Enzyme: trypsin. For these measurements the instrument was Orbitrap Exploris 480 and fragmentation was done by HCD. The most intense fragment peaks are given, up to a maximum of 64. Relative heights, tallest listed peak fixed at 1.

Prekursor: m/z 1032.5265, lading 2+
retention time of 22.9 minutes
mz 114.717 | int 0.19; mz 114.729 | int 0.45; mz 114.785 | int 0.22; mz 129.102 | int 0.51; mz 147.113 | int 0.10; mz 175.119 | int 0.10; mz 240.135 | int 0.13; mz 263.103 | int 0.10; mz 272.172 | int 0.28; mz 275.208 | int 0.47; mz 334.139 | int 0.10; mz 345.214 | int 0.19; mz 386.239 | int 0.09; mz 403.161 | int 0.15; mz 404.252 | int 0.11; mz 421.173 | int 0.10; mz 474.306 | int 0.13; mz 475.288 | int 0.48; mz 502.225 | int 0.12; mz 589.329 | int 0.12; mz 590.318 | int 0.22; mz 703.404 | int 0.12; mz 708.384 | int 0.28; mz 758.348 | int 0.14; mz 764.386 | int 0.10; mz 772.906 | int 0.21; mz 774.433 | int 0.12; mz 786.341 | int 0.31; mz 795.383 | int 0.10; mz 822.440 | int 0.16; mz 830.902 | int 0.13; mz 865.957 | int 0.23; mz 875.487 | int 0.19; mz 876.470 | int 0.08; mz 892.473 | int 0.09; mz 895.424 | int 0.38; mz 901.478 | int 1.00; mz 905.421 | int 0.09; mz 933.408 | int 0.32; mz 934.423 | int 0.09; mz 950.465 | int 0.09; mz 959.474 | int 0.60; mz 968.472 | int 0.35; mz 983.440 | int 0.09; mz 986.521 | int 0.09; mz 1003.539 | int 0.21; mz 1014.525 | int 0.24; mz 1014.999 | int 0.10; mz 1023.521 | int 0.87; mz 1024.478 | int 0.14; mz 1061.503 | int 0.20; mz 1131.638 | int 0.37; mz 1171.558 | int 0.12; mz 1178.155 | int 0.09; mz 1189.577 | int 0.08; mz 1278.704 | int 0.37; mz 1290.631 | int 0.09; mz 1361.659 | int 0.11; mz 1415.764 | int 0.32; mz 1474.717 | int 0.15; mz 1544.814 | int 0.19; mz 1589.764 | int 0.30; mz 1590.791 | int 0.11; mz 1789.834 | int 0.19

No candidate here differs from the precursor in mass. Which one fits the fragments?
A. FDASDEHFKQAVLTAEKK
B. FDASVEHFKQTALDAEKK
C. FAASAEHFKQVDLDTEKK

The answer is B. b and y ions matched: 16 for A, 33 for B and 7 for C.

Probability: 0.99
Annotation: 901.478 is y16 2+, 1023.521 is precursor-H2O 2+, 959.474 is b17 2+, 129.102 is y1-H2O, 475.288 is y4, 275.208 is y2, 895.424 is b16 2+, 1278.704 is y11, 1131.638 is y10, 1415.764 is y12, 933.408 is b8, 786.341 is b7, 1589.764 is b14, 708.384 is y12 2+, 865.957 is y15 2+, 590.318 is y5, 772.906 is y13 2+, 1003.539 is y9, 1061.503 is b9, 1789.834 is b16, 1544.814 is y13, 875.487 is y8, 822.440 is y14 2+, 403.161 is b4-H2O, 1474.717 is b13, 758.348 is a7, 830.902 is b15 2+, 703.404 is y6, 774.433 is y7, 1171.558 is b10-H2O, 502.225 is b5-H2O, 404.252 is y3, 1361.659 is b12, 147.113 is y1, 334.139 is b3, 764.386 is y13-NH3 2+, 795.383 is b14 2+, 421.173 is b4, 263.103 is b2, 986.521 is y9-NH3, 892.473 is y16-H2O 2+, 386.239 is y3-H2O, 905.421 is a8, 950.465 is b17-H2O 2+, 1189.577 is b10